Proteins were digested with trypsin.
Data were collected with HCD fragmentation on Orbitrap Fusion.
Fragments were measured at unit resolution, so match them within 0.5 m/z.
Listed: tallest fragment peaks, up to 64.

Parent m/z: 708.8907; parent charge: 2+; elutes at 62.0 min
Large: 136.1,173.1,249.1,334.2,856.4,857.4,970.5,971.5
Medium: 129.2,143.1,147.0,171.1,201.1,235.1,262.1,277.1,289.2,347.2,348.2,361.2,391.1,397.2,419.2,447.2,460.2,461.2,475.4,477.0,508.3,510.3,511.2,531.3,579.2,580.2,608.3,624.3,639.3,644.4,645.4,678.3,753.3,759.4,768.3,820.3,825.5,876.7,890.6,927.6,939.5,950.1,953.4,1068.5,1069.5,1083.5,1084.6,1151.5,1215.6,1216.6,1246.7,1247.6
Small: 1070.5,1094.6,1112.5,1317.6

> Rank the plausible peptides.
VAYINPDLALEAK [99%]

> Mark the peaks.
| m/z | ion |
|---|---|
| 147.0 | y1 |
| 347.2 | y3 |
| 460.2 | y4 |
| 531.3 | y5 |
| 644.4 | y6 |
| 759.4 | y7 |
| 856.4 | y8 |
| 970.5 | y9 |
| 1083.5 | y10 |
| 1246.7 | y11 |
| 624.3 | y11++ |
| 1317.6 | y12 |
| 171.1 | b2 |
| 334.2 | b3 |
| 447.2 | b4 |
| 1070.5 | b10 |
| 201.1 | y2-NH3 |
| 953.4 | y9-NH3 |
| 939.5 | b9-H2O |
| 143.1 | a2 |
| 419.2 | a4 |
| 136.1 | imm(Y) |
| 645.4 | y6 13C |
| 857.4 | y8 13C |
| 971.5 | y9 13C |
| 1247.6 | y11 13C |

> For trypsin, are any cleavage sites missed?
Count: 0.

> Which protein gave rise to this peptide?
Stress-induced-phosphoprotein 1 (stip1, Q7ZWU1), residues 352 to 364; it is shared, with other genes numbering 1.

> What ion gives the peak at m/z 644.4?
The ion y6 gives the peak at m/z 644.4; it corresponds to the last 6 residues (LALEAK), charge 1+.

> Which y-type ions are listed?
y1, y3, y4, y5, y6, y7, y8, y9, y10, y11 and y12.